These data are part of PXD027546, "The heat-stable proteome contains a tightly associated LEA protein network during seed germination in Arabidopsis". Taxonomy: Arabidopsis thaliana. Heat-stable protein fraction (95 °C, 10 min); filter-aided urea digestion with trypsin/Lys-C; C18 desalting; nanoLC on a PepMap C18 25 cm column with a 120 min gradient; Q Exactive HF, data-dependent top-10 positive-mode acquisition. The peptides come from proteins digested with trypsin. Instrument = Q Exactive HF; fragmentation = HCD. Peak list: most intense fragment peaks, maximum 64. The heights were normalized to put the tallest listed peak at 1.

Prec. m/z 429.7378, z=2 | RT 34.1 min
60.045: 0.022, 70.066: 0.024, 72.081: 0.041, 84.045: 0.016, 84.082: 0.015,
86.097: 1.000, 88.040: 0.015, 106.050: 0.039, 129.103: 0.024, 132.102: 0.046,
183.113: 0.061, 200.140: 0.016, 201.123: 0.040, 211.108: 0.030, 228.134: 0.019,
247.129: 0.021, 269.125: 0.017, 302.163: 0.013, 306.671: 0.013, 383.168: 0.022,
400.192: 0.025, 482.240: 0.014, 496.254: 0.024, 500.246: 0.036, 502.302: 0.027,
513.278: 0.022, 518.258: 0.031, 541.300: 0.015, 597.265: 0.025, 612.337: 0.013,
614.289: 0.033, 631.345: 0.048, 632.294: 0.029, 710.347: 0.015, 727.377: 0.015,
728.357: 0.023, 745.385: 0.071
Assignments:
72.08 imm. V
84.05 imm. E-H2O
86.10 imm. L/I
88.04 imm. D
132.10 y1
200.14 a2
211.11 b2-NH3
228.13 b2
247.13 y2
400.19 int NER
496.25 b4-NH3
500.25 int ERVD
502.30 y4
513.28 b4
631.35 y5
710.35 b6-NH3
727.38 b6
728.36 y6-NH3
745.39 y6
Peptide: LNERVDI (prob. 50%); INERVDI (prob. 50%)
Leucine and isoleucine cannot be told apart here.
Observed mass: 857.461 Da